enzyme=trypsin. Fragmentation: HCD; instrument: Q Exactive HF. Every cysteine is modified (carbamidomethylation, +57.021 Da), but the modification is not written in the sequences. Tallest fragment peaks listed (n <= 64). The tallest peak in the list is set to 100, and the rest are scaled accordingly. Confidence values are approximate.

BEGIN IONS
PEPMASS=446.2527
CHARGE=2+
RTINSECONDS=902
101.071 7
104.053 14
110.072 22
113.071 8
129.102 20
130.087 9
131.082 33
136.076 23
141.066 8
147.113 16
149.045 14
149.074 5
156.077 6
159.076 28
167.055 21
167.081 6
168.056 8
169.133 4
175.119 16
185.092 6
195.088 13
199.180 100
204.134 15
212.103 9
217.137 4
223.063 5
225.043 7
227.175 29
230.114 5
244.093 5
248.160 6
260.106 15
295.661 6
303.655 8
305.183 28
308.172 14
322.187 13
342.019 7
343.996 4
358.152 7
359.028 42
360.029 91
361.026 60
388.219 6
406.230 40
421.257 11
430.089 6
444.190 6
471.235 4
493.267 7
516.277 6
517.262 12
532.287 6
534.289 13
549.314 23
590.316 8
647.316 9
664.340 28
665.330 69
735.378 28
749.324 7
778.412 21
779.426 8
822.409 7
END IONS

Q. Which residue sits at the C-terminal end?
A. Lysine, i.e. K.

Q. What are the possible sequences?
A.
  LLMQTTGK (99%)

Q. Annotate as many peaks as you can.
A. 199.180: a2, 665.330: y6, 406.230: y4, 227.175: b2, 305.183: y3, 778.412: y7, 129.102: y1-H2O, 147.113: y1, 204.134: y2, 104.053: M immonium, 534.289: y5, 517.262: y5-NH3, 647.316: y6-H2O, 130.087: y1-NH3, 101.071: Q immonium, 388.219: y4-H2O, 516.277: y5-H2O
Probably mixed in: LGHYYDPSTGTK [z=3] - 248.160: y2, 308.172: b3, 471.235: b4, 590.316: y6, 749.324: b6